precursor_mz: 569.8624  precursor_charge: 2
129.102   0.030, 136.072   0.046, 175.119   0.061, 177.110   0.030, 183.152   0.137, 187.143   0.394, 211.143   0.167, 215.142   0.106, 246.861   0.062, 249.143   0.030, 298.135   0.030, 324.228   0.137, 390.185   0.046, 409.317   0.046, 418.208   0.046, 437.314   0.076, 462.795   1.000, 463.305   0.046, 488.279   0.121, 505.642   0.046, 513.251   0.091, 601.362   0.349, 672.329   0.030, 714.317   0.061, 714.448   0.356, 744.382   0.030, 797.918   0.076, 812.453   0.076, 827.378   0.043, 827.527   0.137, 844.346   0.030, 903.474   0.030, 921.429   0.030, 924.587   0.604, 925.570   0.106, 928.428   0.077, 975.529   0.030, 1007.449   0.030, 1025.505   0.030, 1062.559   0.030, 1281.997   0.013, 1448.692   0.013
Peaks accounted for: 462.795 y8 2+; 924.587 y8; 187.143 a2; 714.448 y6; 601.362 y5; 211.143 int(IP); 324.228 int(IPL); 827.527 y7; 488.279 y4; 215.142 b2; 437.314 int(IPLI); 175.119 y1
Proposed sequence: TIPLIIIAER
Chance of being right: 0.99
Lower-ranked matches: n/a
Calculated mass: 1137.7121 Da; Mass error: -1.7 ppm; Intensity explained: 71%; Bonds covered: 6 of 9; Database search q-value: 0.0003; Protein: 26S proteasome non-ATPase regulatory subunit 13 A like (CEY00_Acc22720, A0A2R6Q3C1); Organism: Actinidia chinensis; Precursor neutral mass: 1137.710 Da; Order taken from the database: T1-I2, I7-E9

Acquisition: Sample organism: Actinidia chinensis. EVs pelleted by ultracentrifugation (100000 g) from germination medium, lysed in RIPA, S-trap trypsin digestion, RP-HPLC (C18 microflow) on TripleTOF 6600+, data-dependent acquisition (Top 30). Experimental condition: material: extracellular vesicles from pollen; treatment: germinated pollen; medium: germination medium (10% sucrose, boric acid, calcium nitrate). Proteolysis: trypsin. These spectra were measured on TripleTOF 6600.